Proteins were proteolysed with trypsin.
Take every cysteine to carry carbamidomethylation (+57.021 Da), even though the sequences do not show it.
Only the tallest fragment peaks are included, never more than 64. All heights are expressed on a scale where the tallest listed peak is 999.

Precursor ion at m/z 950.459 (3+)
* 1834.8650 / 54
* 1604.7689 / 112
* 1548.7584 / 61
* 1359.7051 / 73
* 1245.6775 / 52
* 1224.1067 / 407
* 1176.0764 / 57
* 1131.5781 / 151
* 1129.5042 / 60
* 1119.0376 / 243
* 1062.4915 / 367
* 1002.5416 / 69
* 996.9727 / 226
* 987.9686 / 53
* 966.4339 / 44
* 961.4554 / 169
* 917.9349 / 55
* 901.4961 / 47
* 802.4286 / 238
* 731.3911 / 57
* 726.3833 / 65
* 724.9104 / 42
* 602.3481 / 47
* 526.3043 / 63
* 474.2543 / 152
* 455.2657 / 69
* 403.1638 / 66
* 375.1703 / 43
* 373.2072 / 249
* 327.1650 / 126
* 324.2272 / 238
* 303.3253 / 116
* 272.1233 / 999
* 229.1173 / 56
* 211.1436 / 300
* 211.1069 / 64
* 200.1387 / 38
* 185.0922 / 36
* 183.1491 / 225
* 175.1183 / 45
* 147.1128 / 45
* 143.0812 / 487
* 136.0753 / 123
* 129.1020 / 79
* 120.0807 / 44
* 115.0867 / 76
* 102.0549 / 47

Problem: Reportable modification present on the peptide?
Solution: The answer is no.

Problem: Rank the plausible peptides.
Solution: AAEMPIIMASTEGGMDIETVAEKTPEK
ID confidence: 0.99

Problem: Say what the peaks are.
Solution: immonium E = 102.0549, a2 = 115.0867, y1-H2O = 129.1020, b2 = 143.0812, y1 = 147.1128, int PI-CO = 183.1491, int PI = 211.1436, y4-NH3²⁺ = 229.1173, b3 = 272.1233, int PII = 324.2272, y3 = 373.2072, a4 = 375.1703, b4 = 403.1638, int MPII = 455.2657, y4 = 474.2543, int PIIMA = 526.3043, y5 = 602.3481, b7 = 726.3833, y6 = 731.3911, y7 = 802.4286, y8 = 901.4961, y17²⁺ = 917.9349, y18²⁺ = 961.4554, y19-H2O²⁺ = 987.9686, y19²⁺ = 996.9727, y9 = 1002.5416, y20²⁺ = 1062.4915, y21²⁺ = 1119.0376, y10 = 1131.5781, y23²⁺ = 1224.1067, y12 = 1359.7051, y15 = 1604.7689, y17 = 1834.8650

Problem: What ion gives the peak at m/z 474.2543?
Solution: m/z: 474.2543 | Ion: y4 | Description: the last 4 residues (TPEK), charge 1+

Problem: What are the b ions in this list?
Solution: b2, b3, b4 and b7.

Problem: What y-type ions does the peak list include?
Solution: y1, y3, y4, y5, y6, y7, y8, y9, y10, y12, y15, y17, y18, y19, y20, y21 and y23.

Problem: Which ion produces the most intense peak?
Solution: For m/z 272.1233, the assignment is b3: the first 3 residues (AAE), charge 1+.